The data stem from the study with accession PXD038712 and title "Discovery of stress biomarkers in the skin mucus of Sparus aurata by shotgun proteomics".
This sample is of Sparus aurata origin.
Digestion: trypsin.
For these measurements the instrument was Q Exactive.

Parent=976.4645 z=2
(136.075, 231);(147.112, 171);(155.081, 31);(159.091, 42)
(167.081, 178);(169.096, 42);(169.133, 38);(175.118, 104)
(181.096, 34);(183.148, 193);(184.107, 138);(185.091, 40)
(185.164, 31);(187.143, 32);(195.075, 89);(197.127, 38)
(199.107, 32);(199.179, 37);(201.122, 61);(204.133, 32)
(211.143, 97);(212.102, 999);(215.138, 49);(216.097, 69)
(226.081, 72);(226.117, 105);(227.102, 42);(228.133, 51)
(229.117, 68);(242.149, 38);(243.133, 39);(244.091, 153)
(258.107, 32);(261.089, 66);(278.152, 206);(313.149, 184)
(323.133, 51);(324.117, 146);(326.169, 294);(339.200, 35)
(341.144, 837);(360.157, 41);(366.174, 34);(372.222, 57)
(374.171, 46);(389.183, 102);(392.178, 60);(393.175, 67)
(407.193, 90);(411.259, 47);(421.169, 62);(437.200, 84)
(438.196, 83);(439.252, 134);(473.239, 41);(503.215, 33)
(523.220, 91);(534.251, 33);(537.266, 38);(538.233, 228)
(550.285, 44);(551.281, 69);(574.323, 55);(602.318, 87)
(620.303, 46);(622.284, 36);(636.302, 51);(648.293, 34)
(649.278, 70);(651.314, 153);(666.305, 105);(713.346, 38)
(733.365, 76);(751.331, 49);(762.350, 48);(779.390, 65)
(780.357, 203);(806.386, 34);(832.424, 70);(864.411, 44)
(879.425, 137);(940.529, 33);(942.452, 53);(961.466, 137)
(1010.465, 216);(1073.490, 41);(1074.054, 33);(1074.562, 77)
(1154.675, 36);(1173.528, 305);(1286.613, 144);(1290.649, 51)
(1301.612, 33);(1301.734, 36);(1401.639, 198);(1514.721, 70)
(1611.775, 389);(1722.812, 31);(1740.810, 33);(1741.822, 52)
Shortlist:
1. PNEPIDLYMVEIMEMK (high)
Modifications: none
Theoretical neutral mass: 1950.9141 Da
Cleavages seen: 14 of 15
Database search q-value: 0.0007
Organism: Sparus aurata
Measured neutral mass: 1950.914 Da
Stretches of unproven order: P1-N2
Fragment matches:
147.112 → y1
278.152 → y2
407.193 → y3
538.233 → y4
651.314 → y5
780.357 → y6
879.425 → y7
1010.465 → y8
1173.528 → y9
1286.613 → y10
1401.639 → y11
1514.721 → y12
1611.775 → y13
806.386 → y13++
1740.810 → y14
212.102 → b2
341.144 → b3
438.196 → b4
551.281 → b5
666.305 → b6
779.390 → b7
942.452 → b8
1073.490 → b9
1301.612 → b11
389.183 → y3-H2O
762.350 → y6-H2O
1722.812 → y14-H2O
195.075 → b2-NH3
323.133 → b3-H2O
324.117 → b3-NH3
421.169 → b4-NH3
534.251 → b5-NH3
648.293 → b6-H2O
649.278 → b6-NH3
184.107 → a2
313.149 → a3
183.148 → PI-CO internal
199.107 → EP-CO internal
201.122 → ID-CO internal
211.143 → PI internal
215.138 → EI-CO internal
216.097 → NE-CO internal
226.081 → NE-H2O internal
227.102 → EP internal
229.117 → ID internal
243.133 → EI internal
244.091 → NE internal
261.089 → ME internal
326.169 → PID internal
360.157 → MVE internal
374.171 → EIM internal
392.178 → DLY internal
439.252 → PIDL internal
473.239 → MVEI internal
503.215 → EIME internal
523.220 → DLYM internal
602.318 → PIDLY internal
136.075 → Y immonium
1741.822 → y14 iso1